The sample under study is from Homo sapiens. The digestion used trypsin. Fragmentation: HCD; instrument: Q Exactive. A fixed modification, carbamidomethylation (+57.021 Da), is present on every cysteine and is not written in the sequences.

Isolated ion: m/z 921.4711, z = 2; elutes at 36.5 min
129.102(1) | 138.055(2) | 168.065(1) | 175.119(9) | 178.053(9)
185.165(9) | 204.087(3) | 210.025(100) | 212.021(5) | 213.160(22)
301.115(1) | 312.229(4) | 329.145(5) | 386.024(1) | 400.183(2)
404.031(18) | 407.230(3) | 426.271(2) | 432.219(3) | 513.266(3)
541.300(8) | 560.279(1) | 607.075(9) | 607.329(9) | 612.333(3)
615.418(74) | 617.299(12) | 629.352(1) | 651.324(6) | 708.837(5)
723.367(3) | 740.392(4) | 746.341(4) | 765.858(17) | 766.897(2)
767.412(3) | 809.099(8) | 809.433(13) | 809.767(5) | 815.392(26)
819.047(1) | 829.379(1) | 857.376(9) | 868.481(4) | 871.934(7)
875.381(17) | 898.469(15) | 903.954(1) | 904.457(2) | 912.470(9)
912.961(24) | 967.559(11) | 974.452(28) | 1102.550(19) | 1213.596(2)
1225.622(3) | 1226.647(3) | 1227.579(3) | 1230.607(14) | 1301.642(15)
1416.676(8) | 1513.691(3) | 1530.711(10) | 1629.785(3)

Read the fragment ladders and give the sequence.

Neutral mass 1840.928 Da (precursor m/z 921.4711, 2+).

Stepping through the y ions from the C-terminus, beginning from water plus a proton (19.018):
y1 175.119: +156.101 = R
y3 432.219: +257.100 = possibly A + W, or C(+57.02) + P, or E + Q
y4 560.279: +128.060 = Q
y5 617.299: +57.020 = G
y6 746.341: +129.042 = E
y7 875.381: +129.040 = possibly E
y8 974.452: +99.071 = V
y9 1102.550: +128.098 = K
y10 1230.607: +128.057 = Q
y11 1301.642: +71.035 = A
y12 1416.676: +115.034 = D
y13 1530.711: +114.035 = N
y14 1629.785: +99.074 = V
From the final y ion to the full peptide (MH+): 212.15 = possibly L/I + V

b series, N-terminal residue first, counted from a proton (1.007):
b2 213.160: +212.153 = possibly L/I + V
b3 312.229: +99.069 = V
b4 426.271: +114.042 = N
b5 541.300: +115.029 = D
b6 612.333: +71.033 = A
b7 740.392: +128.059 = Q
b8 868.481: +128.089 = K
b9 967.559: +99.078 = V

Sequence with mass gaps: [gap 212.153]VNDAQKV[gap 129.040]EGQ[gap 257.100]R.

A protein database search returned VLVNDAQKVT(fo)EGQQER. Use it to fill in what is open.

VL accounts for the 212.153 gap (calc. 212.152).
T(fo) accounts for the 129.040 gap (calc. 129.043).
QE accounts for the 257.100 gap (calc. 257.101).
Total: 1840.928 Da calculated, 1840.928 Da from the precursor.

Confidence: very likely
Fragment annotation:
m/z 175.12: y1+
m/z 432.22: y3+
m/z 560.28: y4+
m/z 617.30: y5+
m/z 746.34: y6+
m/z 875.38: y7+
m/z 974.45: y8+
m/z 1102.55: y9+
m/z 1230.61: y10+
m/z 1301.64: y11+
m/z 651.32: y11++
m/z 1416.68: y12+
m/z 708.84: y12++
m/z 1530.71: y13+
m/z 765.86: y13++
m/z 1629.79: y14+
m/z 815.39: y14++
m/z 871.93: y15++
m/z 213.16: b2+
m/z 312.23: b3+
m/z 426.27: b4+
m/z 541.30: b5+
m/z 612.33: b6+
m/z 740.39: b7+
m/z 868.48: b8+
m/z 967.56: b9+
m/z 857.38: y7-H2O+
m/z 1513.69: y13-NH3+
m/z 723.37: b7-NH3+
m/z 185.17: a2+
m/z 912.47: prec-H2O++
m/z 912.96: prec-NH3++
m/z 301.12: int NDA
m/z 329.15: int VND
m/z 400.18: int VNDA